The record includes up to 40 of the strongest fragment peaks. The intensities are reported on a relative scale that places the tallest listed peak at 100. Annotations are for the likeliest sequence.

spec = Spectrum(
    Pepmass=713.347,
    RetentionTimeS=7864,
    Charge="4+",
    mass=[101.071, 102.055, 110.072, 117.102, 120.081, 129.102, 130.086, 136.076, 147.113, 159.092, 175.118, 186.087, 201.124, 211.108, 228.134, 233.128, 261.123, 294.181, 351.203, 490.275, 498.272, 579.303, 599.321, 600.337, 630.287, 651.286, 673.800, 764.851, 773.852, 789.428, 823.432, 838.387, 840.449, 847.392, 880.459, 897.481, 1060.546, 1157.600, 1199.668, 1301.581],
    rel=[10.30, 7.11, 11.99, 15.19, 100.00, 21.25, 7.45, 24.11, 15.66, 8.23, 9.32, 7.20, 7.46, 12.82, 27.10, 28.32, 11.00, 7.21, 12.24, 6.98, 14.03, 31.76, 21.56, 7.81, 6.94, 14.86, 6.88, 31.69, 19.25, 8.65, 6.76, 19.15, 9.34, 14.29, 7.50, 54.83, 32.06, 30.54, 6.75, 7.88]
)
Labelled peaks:
y1 +K: 147.113
y2 +F: 294.181
y3 +G: 351.203
y4 +F: 498.272
y5 +T: 599.321
y8 +GQL: 897.481
y9 +Y: 1060.546
y10 +P: 1157.600
y10^2: 579.303
b2 +VQ: 228.134
b12^2: 630.287
b13^2 +S: 673.800
b15^2 +LS: 773.852
b16^2 +F: 847.392
y1-H2O: 129.102
y1-NH3: 130.086
y7-NH3: 823.432
y8-NH3: 880.459
b2-NH3: 211.108
b15-H2O^2: 764.851
b16-H2O^2: 838.387
internal-QG: 186.087
internal-LS: 201.124
internal-PY-CO: 233.128
internal-PY: 261.123
Q immonium: 101.071
H immonium: 110.072
F immonium: 120.081
Y immonium: 136.076
Match: VQGGC(+57.02)DGTHPHLSLSFPYGQLTFGFK, almost certain, 99%
PTMs: carbamidomethylation on C5
Formula: C130H188N34O37S
Theoretical neutral mass: 2849.3595 Da
Intensity explained: 85%
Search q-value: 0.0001
Residues the ladder does not order: V1-Q2, G3-L12, L14-S15, G19-L21

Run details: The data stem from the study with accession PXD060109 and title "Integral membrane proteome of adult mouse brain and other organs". Organism(s): Mus musculus. Experimental condition: genotype: wild type; material: bladder; extract: integral membrane fraction (carbonate-extracted); time: adult. Protein digestion was performed with trypsin.